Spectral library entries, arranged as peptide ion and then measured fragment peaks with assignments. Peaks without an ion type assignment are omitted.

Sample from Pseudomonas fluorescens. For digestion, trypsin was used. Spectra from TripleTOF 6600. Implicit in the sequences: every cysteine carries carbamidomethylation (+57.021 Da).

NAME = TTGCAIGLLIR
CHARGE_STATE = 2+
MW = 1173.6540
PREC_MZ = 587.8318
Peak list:
86.098,2(immonium L/I) 203.100,3(b2)
401.284,2(y3) 491.188,1(b5)
571.391,24(y5) 604.275,4(b6)
684.476,18(y6) 755.515,17(y7)
915.546,6(y8) 972.564,39(y9)
1174.660,100(p)
Confidence: high

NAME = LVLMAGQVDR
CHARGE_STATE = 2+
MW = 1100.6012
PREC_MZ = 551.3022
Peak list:
86.096,5(immonium L/I) 185.167,4(a2)
213.160,6(b2) 326.246,1(b3)
517.272,28(y4) 528.321,1(b5)
574.295,9(y5) 645.333,21(y6)
776.374,19(y7) 889.455,34(y8)
988.521,2(y9) 1101.605,100(p)
Confidence: fairly high

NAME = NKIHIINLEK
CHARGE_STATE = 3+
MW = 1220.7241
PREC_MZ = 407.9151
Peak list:
86.098,77(immonium L/I) 129.104,14(y1-H2O)
130.088,11(y1-NH3) 147.116,12(y1)
243.137,90(y4-H2O^2) 356.220,15(y6-H2O^2)
357.178,7(NLE internal) 360.235,4(b6^2)
364.235,11(IHI internal) 389.238,15(y3)
402.242,11(p-NH3^3) 417.257,6(b7^2)
465.289,5(b8-NH3^2) 473.801,5(b8^2)
476.262,9(b4-NH3) 486.260,6(y4-NH3)
493.292,100(b4) 503.284,55(y4)
589.341,4(b5-NH3) 606.375,22(b5)
616.368,92(y5) 729.452,36(y6)
833.500,11(b7) 866.513,10(y7)
979.599,20(y8) 1075.620,9(b9)
1107.696,26(y9)
Confidence: high